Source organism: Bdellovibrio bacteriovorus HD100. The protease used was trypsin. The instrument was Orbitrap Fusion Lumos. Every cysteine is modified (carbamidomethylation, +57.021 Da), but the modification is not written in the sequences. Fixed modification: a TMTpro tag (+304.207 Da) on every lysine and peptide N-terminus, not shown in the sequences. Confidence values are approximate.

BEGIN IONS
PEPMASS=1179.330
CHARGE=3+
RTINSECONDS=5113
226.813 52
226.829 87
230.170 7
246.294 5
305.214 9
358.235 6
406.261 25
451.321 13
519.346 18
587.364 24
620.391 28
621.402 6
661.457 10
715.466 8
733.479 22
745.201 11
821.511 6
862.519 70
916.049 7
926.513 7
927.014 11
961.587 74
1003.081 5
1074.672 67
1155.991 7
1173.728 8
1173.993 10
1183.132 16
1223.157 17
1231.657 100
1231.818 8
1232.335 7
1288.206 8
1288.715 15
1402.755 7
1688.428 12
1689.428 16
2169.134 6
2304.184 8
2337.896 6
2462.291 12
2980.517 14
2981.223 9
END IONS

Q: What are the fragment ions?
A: y1 (451.321), y4 (821.511), y7 (1173.728), y7 2+ (587.364), y13 2+ (926.513), y16 (2169.134), y18 2+ (1183.132), y19 (2462.291), y19 2+ (1231.657), y20 2+ (1288.206), b1 (406.261), b2 (519.346), b3 (620.391), b4 (733.479), b5 (862.519), b6 (961.587), b7 (1074.672), y19-NH3 2+ (1223.157), b4-H2O (715.466), intact tag (305.214), y13 2+ iso1 (927.014), y20 2+ iso1 (1288.715)

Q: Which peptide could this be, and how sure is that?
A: TITLEVLPPVSTEGYTIEDRPVLQEK 99%

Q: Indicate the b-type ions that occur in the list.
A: b1, b2, b3, b4, b5, b6 and b7.

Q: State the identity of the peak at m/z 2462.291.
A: The m/z 2462.291 peak is y19, meaning the last 19 residues (PPVSTEGYTIEDRPVLQEK), charge 1+.

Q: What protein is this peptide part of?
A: Putative lysophosphatidic acid acyltransferase (Bd1844, Q6MM04), residues 206 to 231.

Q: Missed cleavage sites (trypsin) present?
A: Count: 0.